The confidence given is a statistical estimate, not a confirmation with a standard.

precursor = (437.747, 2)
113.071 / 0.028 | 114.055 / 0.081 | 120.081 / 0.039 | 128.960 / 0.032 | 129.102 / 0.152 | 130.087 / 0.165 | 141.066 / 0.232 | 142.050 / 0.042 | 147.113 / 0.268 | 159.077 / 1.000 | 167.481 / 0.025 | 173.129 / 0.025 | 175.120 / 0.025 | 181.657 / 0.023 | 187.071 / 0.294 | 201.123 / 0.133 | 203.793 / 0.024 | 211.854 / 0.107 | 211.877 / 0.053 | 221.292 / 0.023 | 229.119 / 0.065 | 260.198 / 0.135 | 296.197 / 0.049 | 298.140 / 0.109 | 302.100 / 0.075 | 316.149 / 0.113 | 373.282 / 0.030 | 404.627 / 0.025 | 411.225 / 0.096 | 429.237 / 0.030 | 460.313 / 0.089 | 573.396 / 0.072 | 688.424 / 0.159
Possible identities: {"DADLSLIK": "99%"}
Mods: none | Monoisotopic mass: 873.4807 Da | Cleavages seen: 6 of 7 | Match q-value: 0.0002 | Order not fixed by the main ion series: D1-A2
Assigned peaks: 129.102 y1-H2O, 130.087 y1-NH3, 147.113 y1, 159.077 a2, 173.129 int. LS-CO, 187.071 b2, 201.123 int. LS, 229.119 int. DL, 260.198 y2, 298.140 int. DLS-H2O, 302.100 b3, 316.149 int. DLS, 373.282 y3, 429.237 parent-NH3++, 460.313 y4, 573.396 y5, 688.424 y6

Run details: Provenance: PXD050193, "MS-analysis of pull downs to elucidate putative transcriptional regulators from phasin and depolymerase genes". Organism of origin: Cupriavidus necator H16. Biotinylated promoter DNA on streptavidin magnetic beads pulled down proteins from French-press lysates. Eluates were separated by SDS-PAGE, then in-gel reduced, alkylated and trypsin-digested, and desalted on C18 StageTips. Analysis used a 50 cm C18 nanoLC column on a Q Exactive HF, DDA top10 HCD. The sample: strain: Re2058/pCB113 (derived from H16); material: promoter pull-down eluate from crude protein extract; medium: mineral salts medium with canola oil and urea; treatment: promoter DNA pull-down. The proteins had been digested by trypsin. Spectra from Q Exactive HF. These are deconvoluted peaks, so an ion of higher charge, the precursor included, can appear at its 1+ m/z.